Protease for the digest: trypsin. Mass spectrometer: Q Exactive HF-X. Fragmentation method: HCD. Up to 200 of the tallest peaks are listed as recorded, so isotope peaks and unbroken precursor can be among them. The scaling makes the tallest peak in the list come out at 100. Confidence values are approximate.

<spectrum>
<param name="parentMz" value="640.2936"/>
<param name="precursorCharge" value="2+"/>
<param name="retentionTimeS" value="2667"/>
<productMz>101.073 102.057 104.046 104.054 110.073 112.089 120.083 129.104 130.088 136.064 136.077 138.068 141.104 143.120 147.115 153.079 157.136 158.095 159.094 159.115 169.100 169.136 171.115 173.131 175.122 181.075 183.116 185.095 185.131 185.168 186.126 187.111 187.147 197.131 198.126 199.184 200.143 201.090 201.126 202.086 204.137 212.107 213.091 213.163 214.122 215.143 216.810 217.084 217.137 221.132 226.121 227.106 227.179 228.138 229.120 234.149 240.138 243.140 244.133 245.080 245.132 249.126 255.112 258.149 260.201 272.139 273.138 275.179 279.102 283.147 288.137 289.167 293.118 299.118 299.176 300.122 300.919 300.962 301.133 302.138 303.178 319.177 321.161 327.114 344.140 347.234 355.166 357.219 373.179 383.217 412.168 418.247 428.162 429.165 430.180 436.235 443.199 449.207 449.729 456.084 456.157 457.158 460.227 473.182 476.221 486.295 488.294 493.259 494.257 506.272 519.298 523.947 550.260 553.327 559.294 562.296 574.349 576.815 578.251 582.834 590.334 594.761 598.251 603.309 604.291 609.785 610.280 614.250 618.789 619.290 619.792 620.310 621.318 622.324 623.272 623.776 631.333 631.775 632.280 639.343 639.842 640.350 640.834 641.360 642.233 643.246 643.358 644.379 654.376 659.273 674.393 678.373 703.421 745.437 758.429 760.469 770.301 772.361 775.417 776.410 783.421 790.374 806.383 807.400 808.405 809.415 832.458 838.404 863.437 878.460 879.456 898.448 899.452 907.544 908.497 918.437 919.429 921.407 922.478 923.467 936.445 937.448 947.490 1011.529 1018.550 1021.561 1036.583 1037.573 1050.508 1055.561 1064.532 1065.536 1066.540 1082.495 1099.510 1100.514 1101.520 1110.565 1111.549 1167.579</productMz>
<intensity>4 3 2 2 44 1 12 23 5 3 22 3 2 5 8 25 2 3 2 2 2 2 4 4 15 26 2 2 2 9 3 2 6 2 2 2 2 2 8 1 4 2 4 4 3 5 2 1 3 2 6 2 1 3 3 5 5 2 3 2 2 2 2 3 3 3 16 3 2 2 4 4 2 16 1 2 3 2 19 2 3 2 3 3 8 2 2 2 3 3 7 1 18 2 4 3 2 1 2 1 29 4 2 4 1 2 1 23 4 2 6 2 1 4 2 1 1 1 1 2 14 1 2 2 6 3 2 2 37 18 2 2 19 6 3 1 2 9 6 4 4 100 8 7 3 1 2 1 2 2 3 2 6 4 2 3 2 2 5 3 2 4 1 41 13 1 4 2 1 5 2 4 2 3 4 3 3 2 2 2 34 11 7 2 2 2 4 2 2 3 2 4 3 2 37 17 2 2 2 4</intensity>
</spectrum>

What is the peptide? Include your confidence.
  [Carbamyl]-HYEWQGFNR	0.90

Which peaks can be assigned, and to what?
{"175.122": "y1", "289.167": "y2", "436.235": "y3", "493.259": "y4", "621.318": "y5", "807.400": "y6", "936.445": "y7", "1099.510": "y8", "550.260": "y8++", "181.075": "b1", "344.140": "b2", "473.182": "b3", "158.095": "y1-NH3", "272.139": "y2-NH3", "604.291": "y5-NH3", "790.374": "y6-NH3", "918.437": "y7-H2O", "770.301": "b5-NH3", "153.079": "a1", "631.775": "precursor-NH3++", "293.118": "internal YE", "101.073": "immonium Q", "102.057": "immonium E", "110.073": "immonium H", "112.089": "immonium R-NH3", "120.083": "immonium F", "136.077": "immonium Y", "159.094": "immonium W", "494.257": "y4 M+1", "622.324": "y5 M+1", "632.280": "precursor-NH3++ M+1", "808.405": "y6 M+1", "809.415": "y6 M+2", "937.448": "y7 M+1", "1100.514": "y8 M+1", "1101.520": "y8 M+2"}